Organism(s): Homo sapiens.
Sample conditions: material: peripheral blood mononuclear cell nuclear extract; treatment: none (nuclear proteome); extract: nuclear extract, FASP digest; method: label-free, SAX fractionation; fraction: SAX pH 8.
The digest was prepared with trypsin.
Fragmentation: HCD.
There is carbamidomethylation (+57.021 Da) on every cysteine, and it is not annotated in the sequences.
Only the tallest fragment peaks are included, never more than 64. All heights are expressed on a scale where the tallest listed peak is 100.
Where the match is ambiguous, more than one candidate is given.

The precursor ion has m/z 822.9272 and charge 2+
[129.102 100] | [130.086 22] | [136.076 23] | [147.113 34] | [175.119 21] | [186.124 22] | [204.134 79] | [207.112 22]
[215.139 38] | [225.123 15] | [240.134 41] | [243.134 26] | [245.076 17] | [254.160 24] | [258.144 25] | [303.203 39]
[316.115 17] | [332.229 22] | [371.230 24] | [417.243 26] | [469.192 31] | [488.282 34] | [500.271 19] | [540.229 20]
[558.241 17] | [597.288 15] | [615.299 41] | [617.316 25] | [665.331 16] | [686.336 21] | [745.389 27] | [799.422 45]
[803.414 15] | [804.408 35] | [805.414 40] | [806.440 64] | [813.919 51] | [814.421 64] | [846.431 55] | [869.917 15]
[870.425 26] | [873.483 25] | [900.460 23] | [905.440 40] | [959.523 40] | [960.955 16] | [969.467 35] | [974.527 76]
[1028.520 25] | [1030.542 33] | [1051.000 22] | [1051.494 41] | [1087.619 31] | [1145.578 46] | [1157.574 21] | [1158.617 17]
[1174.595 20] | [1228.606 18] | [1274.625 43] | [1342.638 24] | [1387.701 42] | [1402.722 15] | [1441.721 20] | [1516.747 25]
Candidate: KELEDALTQEANVGK (almost certain)
Chemical formula: C69H117N19O27
Intensity explained: 64%
From protein: E3 ubiquitin-protein ligase TRIM58 (TRIM58, Q8NG06)
Organism: Homo sapiens
Observed mass: 1643.840 Da
Stretches of unproven order: none
Annotation:
147.11 y(1)
204.13 y(2)
303.20 y(3)
417.24 y(4)
488.28 y(5)
617.32 y(6)
745.39 y(7)
846.43 y(8)
959.52 y(9)
1030.54 y(10)
1145.58 y(11)
1274.63 y(12)
1387.70 y(13)
1516.75 y(14)
258.14 b(2)
371.23 b(3)
500.27 b(4)
615.30 b(5)
686.34 b(6)
799.42 b(7)
900.46 b(8)
1028.52 b(9)
1157.57 b(10)
1228.61 b(11)
1342.64 b(12)
1441.72 b(13)
129.10 y(1)-18
130.09 y(1)-17
186.12 y(2)-18
240.13 b(2)-18
597.29 b(5)-18
813.92 precursor-18^2
814.42 precursor-17^2
215.14 int. LT
225.12 int. EL-18
243.13 int. EL
245.08 int. ED
316.12 int. EDA